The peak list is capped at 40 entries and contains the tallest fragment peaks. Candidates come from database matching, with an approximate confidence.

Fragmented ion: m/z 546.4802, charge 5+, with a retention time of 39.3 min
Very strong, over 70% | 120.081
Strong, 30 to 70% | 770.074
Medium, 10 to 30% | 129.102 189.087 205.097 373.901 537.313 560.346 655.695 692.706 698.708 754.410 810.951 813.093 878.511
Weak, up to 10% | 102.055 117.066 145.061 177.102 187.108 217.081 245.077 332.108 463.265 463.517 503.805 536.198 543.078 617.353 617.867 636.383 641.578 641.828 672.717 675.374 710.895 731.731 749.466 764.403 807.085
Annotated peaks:
immonium F 120.081
y20+++ 770.074
y1-H2O 129.102
y18+++ 698.708
y13++ 754.410
y14++ 810.951
b2 205.097
y21+++ 813.093
y7 878.511
y9++ 560.346
y9+++ 373.901
internal SE-CO 189.087
y17+++ 655.695
y4 537.313
y19+++ 731.731
immonium E 102.055
a2 177.102
y16+++ 617.353
y8++ 503.805
internal SE 217.081
y5 636.383
y6 749.466
internal VS 187.108
y12++ 710.895
internal SED 332.108
internal GS 145.061
internal GS-CO 117.066
b5 536.198
y11++ 675.374
precursor-NH3^5 543.078
y10++ 617.867
internal ED 245.077
Top candidate: FGSEDVEDTKLSADDLKELVSRFK [very high, 99%]
Theoretical neutral mass: 2727.3603 Da; Bond coverage: 18 of 23; Protein match: Pyruvate, phosphate dikinase (Amuc_1974, B2UNS1); Taxon: Akkermansia muciniphila; Residues the ladder does not order: F1-G2, T9-K10, S21-K24

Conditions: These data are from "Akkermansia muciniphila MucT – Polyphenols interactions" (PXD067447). The biological material was derived from Akkermansia muciniphila ATCC BAA-835. Sample conditions: strain: MucT (ATCC BAA-835); material: cells; medium: basal medium; treatment: vehicle control; time: 21 h. Proteins were cut into peptides with trypsin. Spectra were acquired by HCD fragmentation; the instrument was Orbitrap Exploris 480.